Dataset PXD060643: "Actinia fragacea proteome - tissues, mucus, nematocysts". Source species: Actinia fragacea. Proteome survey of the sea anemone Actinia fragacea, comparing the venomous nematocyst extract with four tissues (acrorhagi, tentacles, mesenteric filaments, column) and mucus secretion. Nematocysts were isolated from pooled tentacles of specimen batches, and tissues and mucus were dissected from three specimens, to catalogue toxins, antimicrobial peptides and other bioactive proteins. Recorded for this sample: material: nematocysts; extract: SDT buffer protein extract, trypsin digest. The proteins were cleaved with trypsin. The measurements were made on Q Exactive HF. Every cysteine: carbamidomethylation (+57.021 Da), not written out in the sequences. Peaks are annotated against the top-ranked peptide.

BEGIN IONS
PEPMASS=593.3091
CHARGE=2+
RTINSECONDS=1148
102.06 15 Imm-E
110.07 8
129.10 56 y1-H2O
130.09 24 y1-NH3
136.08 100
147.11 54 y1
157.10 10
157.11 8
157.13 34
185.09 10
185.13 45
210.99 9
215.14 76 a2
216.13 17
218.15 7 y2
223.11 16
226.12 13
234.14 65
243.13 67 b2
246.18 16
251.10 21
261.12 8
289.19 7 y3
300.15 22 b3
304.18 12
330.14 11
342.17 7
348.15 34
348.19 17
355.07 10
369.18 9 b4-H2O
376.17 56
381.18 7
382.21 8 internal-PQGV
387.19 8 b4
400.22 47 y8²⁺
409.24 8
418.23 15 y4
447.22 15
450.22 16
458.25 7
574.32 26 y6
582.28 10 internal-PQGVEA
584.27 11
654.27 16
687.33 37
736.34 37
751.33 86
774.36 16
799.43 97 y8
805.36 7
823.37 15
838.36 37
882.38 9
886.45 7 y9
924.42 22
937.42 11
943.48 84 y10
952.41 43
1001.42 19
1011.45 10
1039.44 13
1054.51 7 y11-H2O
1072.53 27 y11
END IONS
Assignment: IEGSPQGVEAAK
Assignment confidence: firm
Runners-up: -
PTMs: none
Chemical formula: C50H84N14O19
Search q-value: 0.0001
Residues whose order the peaks leave open: P5-Q6, G7-V8
Probable co-eluting peptide: RFPGYDSESK, charge 2, m/z 593.28; its peaks: y2 234.14, b2 304.18, y4 450.22, b4 458.25, b6 736.34, b7 823.37, y8 882.38, b8 952.41, b9 1039.44